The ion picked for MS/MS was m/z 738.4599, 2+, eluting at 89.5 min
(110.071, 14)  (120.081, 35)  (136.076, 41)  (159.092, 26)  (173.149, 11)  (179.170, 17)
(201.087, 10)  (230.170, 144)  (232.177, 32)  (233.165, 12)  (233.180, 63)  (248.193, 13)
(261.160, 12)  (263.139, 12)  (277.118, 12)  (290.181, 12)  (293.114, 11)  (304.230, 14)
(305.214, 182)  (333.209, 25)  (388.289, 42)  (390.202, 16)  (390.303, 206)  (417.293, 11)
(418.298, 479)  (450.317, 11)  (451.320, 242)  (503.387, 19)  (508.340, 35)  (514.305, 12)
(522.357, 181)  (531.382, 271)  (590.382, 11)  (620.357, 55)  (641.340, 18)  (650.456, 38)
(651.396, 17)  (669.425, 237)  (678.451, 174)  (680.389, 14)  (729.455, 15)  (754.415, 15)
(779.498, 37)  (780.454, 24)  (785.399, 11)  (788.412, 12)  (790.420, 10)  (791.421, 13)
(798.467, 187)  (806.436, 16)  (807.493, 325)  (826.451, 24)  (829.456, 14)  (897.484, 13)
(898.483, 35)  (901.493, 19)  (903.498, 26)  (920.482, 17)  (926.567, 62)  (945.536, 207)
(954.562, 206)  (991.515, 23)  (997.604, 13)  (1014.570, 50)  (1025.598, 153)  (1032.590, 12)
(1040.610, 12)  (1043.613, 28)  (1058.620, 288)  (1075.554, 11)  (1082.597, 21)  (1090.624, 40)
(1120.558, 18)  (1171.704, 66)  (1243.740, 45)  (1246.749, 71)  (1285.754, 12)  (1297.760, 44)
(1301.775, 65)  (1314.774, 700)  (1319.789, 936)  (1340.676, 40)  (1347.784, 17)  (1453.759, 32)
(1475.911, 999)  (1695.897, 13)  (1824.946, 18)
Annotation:
Imm-F 120.081
LF-CO internal 233.165
LF internal 261.160
FE internal 277.118
cleaved tag 305.214
LFE internal 390.202
a1 390.303
b1 418.298
y1 451.320
a2 503.387
y2 522.357
b2 531.382
a3 650.456
y3 669.425
b3 678.451
precursor-H2O²⁺ 729.455
a4 779.498
y4-H2O 780.454
y4 798.467
b4 807.493
a5 926.567
y5 945.536
b5 954.562
a6 997.604
b6 1025.598
y6-H2O 1040.610
y6 1058.620
precursor 1475.911
Likeliest peptide: (+304.21)-ILFEFAK(+304.21)
Probability: 99%
Modified residues: a TMTpro tag on the N-terminus and a TMTpro tag on K7
Monoisotopic mass: 1474.9045 Da
Precursor mass error: +0.5 ppm
Explained intensity: 60%
Backbone bonds with an ion: 6 of 6
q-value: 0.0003
Source protein: Adenylate cyclase type 9 (Adcy9, M0R5U4)
Residues: 1157-1163
Species: Rattus norvegicus
Observed mass: 1474.905 Da
Residues whose order the peaks leave open: none

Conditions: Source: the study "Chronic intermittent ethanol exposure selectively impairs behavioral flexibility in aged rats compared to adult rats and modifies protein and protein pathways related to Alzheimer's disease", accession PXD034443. Organism: Rattus norvegicus. Sample conditions: material: hippocampus; time: young adult (8 weeks old at start); tmt mix: ethanol gavage and water gavage rats; fraction: 21. Peptides were generated by digestion with trypsin. Analysis was carried out on Q Exactive HF.